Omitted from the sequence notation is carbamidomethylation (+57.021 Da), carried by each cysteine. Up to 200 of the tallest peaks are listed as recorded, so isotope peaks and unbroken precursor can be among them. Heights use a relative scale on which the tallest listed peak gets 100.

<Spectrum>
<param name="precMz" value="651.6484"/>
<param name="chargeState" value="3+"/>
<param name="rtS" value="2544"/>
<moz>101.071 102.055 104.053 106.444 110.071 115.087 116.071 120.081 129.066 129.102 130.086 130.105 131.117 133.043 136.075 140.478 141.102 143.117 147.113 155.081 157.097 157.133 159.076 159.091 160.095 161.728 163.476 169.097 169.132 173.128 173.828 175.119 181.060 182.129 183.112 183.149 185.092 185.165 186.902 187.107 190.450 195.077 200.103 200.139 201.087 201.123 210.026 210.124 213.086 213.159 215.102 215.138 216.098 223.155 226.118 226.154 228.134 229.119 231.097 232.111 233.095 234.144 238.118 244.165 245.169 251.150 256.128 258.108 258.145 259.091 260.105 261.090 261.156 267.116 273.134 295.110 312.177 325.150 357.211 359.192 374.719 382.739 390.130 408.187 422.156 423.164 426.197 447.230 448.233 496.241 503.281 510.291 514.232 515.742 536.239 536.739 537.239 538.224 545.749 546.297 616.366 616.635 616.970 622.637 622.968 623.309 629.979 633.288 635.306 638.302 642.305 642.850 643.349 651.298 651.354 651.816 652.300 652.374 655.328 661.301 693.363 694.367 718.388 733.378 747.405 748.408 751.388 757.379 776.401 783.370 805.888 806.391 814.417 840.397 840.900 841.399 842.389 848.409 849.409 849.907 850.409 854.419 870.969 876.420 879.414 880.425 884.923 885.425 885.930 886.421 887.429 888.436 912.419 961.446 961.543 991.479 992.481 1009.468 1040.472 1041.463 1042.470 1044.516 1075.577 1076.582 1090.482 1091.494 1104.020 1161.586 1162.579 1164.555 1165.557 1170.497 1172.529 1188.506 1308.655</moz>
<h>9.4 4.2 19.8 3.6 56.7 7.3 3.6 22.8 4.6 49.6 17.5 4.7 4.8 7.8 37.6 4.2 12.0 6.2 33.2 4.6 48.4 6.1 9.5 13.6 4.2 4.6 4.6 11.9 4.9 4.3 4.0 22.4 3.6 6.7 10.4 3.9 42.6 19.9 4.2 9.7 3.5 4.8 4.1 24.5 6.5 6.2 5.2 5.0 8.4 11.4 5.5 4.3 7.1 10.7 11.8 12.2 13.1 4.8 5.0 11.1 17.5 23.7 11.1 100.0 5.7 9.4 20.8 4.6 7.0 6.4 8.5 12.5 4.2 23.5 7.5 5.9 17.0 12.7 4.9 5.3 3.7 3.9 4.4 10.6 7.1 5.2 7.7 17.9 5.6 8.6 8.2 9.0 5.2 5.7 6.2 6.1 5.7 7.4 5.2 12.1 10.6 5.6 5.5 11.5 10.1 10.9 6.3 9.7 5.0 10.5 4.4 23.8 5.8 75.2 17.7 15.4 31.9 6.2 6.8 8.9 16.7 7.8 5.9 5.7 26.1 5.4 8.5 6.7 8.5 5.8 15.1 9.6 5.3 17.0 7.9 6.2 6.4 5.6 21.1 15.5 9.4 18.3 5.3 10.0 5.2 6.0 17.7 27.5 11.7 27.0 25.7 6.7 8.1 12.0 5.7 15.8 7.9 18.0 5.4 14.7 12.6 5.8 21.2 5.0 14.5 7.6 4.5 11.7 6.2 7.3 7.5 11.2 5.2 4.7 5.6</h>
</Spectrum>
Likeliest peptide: SPASSTNFGLHTDQYLSK
Confidence: firm, 99%
Elemental formula: C85H129N23O30 | Explained intensity: 33% | Protein: SWI/SNF complex subunit SMARCC2-like (LOC116287162, A0A6P8H2M2) | Residues: 594-611 | Observed mass: 1951.923 Da
Explained peaks: 101.071 = immonium Q; 110.071 = immonium H; 120.081 = immonium F; 129.102 = y1-H2O; 130.086 = y1-NH3; 130.105 = y1-H2O isotope; 136.075 = immonium Y; 147.113 = y1; 157.097 = a2; 185.092 = b2; 228.134 = a3; 234.144 = y2; 238.118 = b3-H2O; 256.128 = b3; 325.150 = b4-H2O; 496.241 = y8++; 510.291 = y4; 622.637 = y17+++; 622.968 = y17+++ isotope; 805.888 = y14++; 806.391 = y14++ isotope; 840.397 = y15-H2O++; 840.900 = y15-H2O++ isotope; 841.399 = y15-H2O++ 2nd isotope; 849.409 = y15++; 849.907 = y15++ isotope; 850.409 = y15++ 2nd isotope; 854.419 = y7; 876.420 = y16-NH3++; 884.923 = y16++; 885.425 = y16++ isotope; 885.930 = y16++ 2nd isotope; 991.479 = y8; 992.481 = y8 isotope; 1161.586 = y10; 1162.579 = y10 isotope; 1308.655 = y11

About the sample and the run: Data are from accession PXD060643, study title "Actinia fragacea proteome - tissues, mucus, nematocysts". Taxonomy: Actinia fragacea. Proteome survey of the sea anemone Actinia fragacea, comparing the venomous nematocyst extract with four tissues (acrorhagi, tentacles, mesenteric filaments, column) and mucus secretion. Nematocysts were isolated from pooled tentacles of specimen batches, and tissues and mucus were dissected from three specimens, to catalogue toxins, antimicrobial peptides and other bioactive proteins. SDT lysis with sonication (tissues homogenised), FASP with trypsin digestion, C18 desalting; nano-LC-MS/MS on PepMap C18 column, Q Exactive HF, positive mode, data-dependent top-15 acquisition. Sample details: material: nematocysts; extract: SDT buffer protein extract, trypsin digest. The proteins underwent trypsin digestion. Instrument for these spectra: Q Exactive HF.